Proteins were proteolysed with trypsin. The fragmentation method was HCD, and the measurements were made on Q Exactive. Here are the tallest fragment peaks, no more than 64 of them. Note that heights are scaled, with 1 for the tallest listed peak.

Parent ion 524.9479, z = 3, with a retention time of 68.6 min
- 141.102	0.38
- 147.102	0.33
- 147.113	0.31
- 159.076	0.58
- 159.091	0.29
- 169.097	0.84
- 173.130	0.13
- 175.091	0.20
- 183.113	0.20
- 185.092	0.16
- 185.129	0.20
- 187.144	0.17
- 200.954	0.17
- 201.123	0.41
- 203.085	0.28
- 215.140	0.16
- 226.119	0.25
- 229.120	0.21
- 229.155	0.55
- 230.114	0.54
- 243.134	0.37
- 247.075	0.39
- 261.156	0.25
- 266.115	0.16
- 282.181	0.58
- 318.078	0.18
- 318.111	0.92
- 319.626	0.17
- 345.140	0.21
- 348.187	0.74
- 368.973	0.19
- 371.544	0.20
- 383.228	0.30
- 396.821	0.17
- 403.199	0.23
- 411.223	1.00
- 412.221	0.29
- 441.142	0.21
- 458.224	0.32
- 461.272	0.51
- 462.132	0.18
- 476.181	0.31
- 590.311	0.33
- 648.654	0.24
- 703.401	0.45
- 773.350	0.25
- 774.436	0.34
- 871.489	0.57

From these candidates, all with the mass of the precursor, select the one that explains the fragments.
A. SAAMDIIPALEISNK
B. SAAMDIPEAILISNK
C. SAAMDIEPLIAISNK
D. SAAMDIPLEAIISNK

A

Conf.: firm, 99%
Fragment matches: 411.223 internal-PALE; 318.111 internal-AMD; 348.187 y3; 282.181 internal-IPA; 159.076 b2; 871.489 y8; 230.114 b3; 461.272 y4; 703.401 y6; 774.436 y7; 590.311 y5; 147.113 y1; 476.181 b5; 261.156 y2